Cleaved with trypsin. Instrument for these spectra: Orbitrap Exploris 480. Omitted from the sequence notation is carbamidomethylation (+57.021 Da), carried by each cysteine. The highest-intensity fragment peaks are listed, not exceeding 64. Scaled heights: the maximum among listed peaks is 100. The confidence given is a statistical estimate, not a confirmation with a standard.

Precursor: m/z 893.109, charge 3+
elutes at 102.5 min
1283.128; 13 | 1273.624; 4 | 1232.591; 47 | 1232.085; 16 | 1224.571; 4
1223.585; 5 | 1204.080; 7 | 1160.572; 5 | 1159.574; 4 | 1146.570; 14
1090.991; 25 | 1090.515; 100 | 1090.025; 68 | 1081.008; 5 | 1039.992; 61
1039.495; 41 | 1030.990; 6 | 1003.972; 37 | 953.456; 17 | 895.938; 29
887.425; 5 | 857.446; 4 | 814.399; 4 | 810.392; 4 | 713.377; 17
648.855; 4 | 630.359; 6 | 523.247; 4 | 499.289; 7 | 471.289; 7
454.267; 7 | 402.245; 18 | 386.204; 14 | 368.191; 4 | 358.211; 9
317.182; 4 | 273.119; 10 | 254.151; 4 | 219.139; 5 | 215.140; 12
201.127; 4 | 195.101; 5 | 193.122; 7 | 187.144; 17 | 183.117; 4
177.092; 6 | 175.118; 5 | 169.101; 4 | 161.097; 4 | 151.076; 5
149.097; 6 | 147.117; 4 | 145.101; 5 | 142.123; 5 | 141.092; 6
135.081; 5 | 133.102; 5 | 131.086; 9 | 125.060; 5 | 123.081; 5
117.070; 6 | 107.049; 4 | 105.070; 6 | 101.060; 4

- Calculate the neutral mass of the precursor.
  By the relation M = (m/z − 1.00728) × 3, M is 2676.305 Da.

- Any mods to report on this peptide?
  No, there is none to report.

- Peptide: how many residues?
  It has 24 residues.

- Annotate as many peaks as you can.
  m/z 175.118: y1
m/z 402.245: y3
m/z 630.359: y5
m/z 648.855: y11 2+
m/z 713.377: y12 2+
m/z 814.399: y14 2+
m/z 895.938: y15 2+
m/z 953.456: y16 2+
m/z 1003.972: y17 2+
m/z 1039.495: y18 2+
m/z 1090.025: y19 2+
m/z 1146.570: y20 2+
m/z 1232.085: y22 2+
m/z 215.140: b2
m/z 386.204: b4
m/z 499.289: b5
m/z 1081.008: b20 2+
m/z 1030.990: y18-NH3 2+
m/z 1223.585: y22-NH3 2+
m/z 1273.624: y23-H2O 2+
m/z 254.151: b3-H2O
m/z 368.191: b4-H2O
m/z 187.144: a2
m/z 358.211: a4
m/z 887.425: precursor-NH3 3+
m/z 273.119: TGN internal
m/z 1039.992: y18 2+ M+1

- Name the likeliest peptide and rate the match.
  ITGNLTATDYSDEVARNPEIDNLR - 99%

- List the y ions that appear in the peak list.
  y1, y3, y5, y11, y12, y14, y15, y16, y17, y18, y19, y20 and y22.

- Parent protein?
  Probable 2-methylcitrate dehydratase (PDH1, Q12428), residues 388 to 411.

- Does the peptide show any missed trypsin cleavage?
  1, after R16.